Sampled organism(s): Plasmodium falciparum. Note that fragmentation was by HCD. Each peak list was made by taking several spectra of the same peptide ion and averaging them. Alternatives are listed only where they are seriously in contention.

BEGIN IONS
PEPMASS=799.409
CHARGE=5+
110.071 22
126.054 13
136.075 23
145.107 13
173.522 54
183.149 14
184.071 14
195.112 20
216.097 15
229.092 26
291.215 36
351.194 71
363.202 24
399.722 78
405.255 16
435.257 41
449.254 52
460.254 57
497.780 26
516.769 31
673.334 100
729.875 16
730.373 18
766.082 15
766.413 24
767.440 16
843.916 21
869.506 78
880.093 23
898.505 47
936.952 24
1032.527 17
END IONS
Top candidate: [iTRAQ4plex]-RGTQNPVPPPPAPPLTNNQGENNIPTDNRNNENK[iTRAQ4plex]
Conf.: probable
Formula: C162[13C]6H270N54[15N]2O57 | Theoretical neutral mass: 3992.0092 Da | Intensity explained: 63% | Protein: Uncharacterized protein MAL13P1.336 (MAL13P1.336, Q8ID39) | Taxon: Plasmodium falciparum
Peak identities: 673.334 is y10^2, 399.722 is b6^2, 351.194 is b5^2, 460.254 is internal-PPPPA, 449.254 is b7^2, 291.215 is y1, 516.769 is y7^2, 229.092 is internal-NN, 497.780 is b8^2, 936.952 is y15^2, 363.202 is internal-PPPA, 843.916 is y13^2, 195.112 is internal-PP, 730.373 is y11^2 M+1, 1032.527 is y7, 729.875 is y11^2, 405.255 is y2, 216.097 is internal-TN, 145.107 is intact tag